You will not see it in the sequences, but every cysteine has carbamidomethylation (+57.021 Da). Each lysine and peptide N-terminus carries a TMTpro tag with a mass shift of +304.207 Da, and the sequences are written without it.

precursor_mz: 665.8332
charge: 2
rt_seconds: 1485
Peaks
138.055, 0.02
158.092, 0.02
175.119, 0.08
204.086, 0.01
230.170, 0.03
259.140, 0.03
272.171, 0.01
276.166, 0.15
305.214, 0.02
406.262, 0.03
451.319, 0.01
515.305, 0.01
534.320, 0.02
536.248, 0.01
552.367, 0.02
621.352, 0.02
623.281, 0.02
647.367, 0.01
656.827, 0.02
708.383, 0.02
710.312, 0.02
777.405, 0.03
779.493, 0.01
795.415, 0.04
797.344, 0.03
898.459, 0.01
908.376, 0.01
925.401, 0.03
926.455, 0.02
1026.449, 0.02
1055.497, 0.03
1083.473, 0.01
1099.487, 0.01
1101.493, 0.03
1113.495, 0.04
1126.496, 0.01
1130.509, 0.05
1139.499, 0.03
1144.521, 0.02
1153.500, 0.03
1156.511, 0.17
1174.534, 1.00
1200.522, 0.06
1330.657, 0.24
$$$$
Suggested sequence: TQSSSMETR
Certainty: near certain
PTMs: only the fixed ones | Molecular formula: C46[13C]7H92N14[15N]2O21S | Monoisotopic mass: 1329.6519 Da | Precursor mass error: -0.1 ppm | Bonds covered: 8 of 8 | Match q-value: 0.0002 | Species: Mus musculus | Residues the ladder does not order: none
Annotation:
* 158.09 = y1-NH3
* 175.12 = y1
* 259.14 = y2-NH3
* 276.17 = y2
* 305.21 = whole tag
* 406.26 = b1
* 534.32 = b2
* 536.25 = y4
* 621.35 = b3
* 623.28 = y5
* 656.83 = prec-H2O++
* 708.38 = b4
* 710.31 = y6
* 777.41 = b5-H2O
* 795.42 = b5
* 797.34 = y7
* 898.46 = a6
* 908.38 = y8-NH3
* 925.40 = y8
* 926.46 = b6
* 1055.50 = b7
* 1330.66 = prec

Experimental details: Species: Mus musculus. Recorded for this sample: material: chondrocytes; extract: total protein (unenriched); fraction: 03. Digestion enzyme: trypsin. Instrument: Orbitrap Fusion Lumos.